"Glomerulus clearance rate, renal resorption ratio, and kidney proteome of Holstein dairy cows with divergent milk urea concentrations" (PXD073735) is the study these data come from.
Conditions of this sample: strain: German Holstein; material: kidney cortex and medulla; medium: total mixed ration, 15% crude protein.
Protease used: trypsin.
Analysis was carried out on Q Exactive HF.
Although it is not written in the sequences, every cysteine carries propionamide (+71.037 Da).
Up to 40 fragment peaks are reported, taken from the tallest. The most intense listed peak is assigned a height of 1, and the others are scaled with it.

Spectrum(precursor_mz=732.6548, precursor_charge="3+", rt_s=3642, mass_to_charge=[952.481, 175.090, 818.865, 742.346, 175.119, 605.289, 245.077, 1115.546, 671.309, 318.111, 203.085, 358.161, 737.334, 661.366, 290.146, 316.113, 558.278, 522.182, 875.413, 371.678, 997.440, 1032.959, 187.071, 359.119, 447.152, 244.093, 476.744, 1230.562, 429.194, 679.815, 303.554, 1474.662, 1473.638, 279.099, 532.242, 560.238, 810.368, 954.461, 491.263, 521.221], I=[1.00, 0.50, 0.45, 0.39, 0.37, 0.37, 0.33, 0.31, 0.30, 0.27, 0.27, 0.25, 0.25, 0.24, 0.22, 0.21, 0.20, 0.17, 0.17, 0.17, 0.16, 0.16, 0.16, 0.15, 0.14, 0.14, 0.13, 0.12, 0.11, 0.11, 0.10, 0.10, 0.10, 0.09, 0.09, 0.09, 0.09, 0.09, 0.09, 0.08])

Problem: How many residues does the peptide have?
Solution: A total of 18 residues.

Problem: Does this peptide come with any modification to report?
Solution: No, none to report.

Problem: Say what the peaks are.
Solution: {"y(1)": 175.119, "y(2)": 290.146, "y(5)": 605.289, "y(6)": 742.346, "y(6)^2+": 371.678, "y(8)": 952.481, "y(8)^2+": 476.744, "y(9)": 1115.546, "y(9)^2+": 558.278, "y(10)": 1230.562, "y(11)^2+": 679.815, "y(12)": 1473.638, "y(12)^2+": 737.334, "y(13)^2+": 818.865, "y(14)^2+": 875.413, "y(16)^2+": 997.440, "y(17)^2+": 1032.959, "b(2)": 203.085, "b(3)": 318.111, "b(4)": 447.152, "b(5)": 560.238, "y(11)-NH3^2+": 671.309, "a(2)": 175.090, "a(5)": 532.242, "int AD": 187.071, "int DQ": 244.093, "int DE": 245.077, "int YD": 279.099, "int ADE": 316.113, "int DEL": 358.161, "int DQD": 359.119, "int ADEL": 429.194, "int DELY": 521.221, "int YDQD": 522.182}

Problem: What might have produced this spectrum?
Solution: MADELYDQDYPIHSVEDR (confident, 99%)

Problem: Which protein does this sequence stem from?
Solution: Glycine amidinotransferase, mitochondrial (GATM, Q2HJ74), residues 218 to 235; the same sequence is also encoded elsewhere (other genes: 1).

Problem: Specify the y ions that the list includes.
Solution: y1, y2, y5, y6, y8, y9, y10, y11, y12, y13, y14, y16 and y17.

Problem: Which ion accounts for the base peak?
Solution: The identity of the m/z 952.481 peak is y(8): the last 8 residues (PIHSVEDR), charge 1+.

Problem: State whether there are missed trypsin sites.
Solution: No missed cleavages.